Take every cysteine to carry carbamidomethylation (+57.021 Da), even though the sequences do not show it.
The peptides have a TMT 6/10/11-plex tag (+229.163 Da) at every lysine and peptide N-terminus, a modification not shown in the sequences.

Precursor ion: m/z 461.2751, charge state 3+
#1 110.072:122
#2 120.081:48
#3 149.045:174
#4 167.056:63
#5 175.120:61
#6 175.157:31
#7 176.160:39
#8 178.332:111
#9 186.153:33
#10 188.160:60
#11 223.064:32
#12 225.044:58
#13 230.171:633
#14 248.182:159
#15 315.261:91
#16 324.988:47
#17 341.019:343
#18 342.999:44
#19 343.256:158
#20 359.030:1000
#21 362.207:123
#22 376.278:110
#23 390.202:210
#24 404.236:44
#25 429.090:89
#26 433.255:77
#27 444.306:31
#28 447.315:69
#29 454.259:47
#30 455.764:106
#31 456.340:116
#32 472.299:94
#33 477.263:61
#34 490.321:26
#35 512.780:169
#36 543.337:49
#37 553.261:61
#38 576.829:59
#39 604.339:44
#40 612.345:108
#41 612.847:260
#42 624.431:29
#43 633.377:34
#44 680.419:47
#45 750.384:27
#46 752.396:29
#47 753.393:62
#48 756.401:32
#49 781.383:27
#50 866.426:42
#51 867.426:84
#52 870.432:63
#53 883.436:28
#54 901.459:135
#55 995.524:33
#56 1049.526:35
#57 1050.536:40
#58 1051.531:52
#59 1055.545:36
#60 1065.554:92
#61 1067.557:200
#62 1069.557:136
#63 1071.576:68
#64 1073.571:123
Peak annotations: 175.12: y(1)+ | 444.31: y(3)+ | 604.34: y(4)+ | 343.26: b(1)+ | 315.26: a(1)+ | 110.07: imm. H | 230.17: cleaved tag
Proposed peptides: {"LNHALCLRR": 0.90}
Formula: C56[13C]4H105N20[15N]O14S | Matched intensity: 17% | Bonds covered: 4 of 8 | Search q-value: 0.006 | Taxon: Homo sapiens | Precursor neutral mass: 1380.803 Da | Residues the ladder does not order: N2-L5, L7-R8

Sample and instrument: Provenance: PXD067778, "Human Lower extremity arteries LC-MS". Species: Homo sapiens. Enzymatic digestion was performed using trypsin. Spectra were acquired by HCD fragmentation; the instrument was TripleTOF 5600.